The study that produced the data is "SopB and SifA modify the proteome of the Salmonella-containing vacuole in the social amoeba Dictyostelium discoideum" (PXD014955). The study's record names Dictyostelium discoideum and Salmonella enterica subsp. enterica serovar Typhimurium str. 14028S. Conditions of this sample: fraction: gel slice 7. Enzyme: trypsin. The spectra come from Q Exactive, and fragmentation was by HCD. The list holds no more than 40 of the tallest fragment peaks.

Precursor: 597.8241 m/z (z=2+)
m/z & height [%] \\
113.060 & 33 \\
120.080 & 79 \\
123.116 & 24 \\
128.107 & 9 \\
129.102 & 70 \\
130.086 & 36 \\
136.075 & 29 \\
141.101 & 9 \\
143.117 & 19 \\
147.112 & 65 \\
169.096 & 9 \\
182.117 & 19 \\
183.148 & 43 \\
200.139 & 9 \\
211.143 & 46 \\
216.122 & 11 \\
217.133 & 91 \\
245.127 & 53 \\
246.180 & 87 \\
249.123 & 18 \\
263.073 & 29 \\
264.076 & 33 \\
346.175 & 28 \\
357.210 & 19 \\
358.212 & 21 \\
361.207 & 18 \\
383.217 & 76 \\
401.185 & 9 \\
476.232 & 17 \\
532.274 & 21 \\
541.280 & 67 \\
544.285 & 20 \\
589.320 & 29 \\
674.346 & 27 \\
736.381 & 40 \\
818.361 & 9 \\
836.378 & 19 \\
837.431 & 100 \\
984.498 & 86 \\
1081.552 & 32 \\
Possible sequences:
1) IPFTFLDDVK, probability 0.99
Mods: none
Formula: C58H87N11O16
Matched intensity: 72%
Bond coverage: 9 of 9
Protein match: Vesicle-associated membrane protein 7B (vamp7B, Q86AQ7)
Organism: Dictyostelium discoideum
Neutral mass: 1193.634 Da
Residues the ladder does not order: none
Ions assigned: y7 837.431 | int(PF-CO) 217.133 | y2 246.180 | y8 984.498 | imm(F) 120.080 | y1-H2O 129.102 | y9++ 541.280 | y1 147.112 | int(PF) 245.127 | b2 211.143 | a2 183.148 | y6 736.381 | y1-NH3 130.086 | y9 1081.552 | y5 589.320 | int(PFT) 346.175 | b3 358.212 | y9-H2O++ 532.274 | int(FT) 249.123 | y3 361.207 | y4 476.232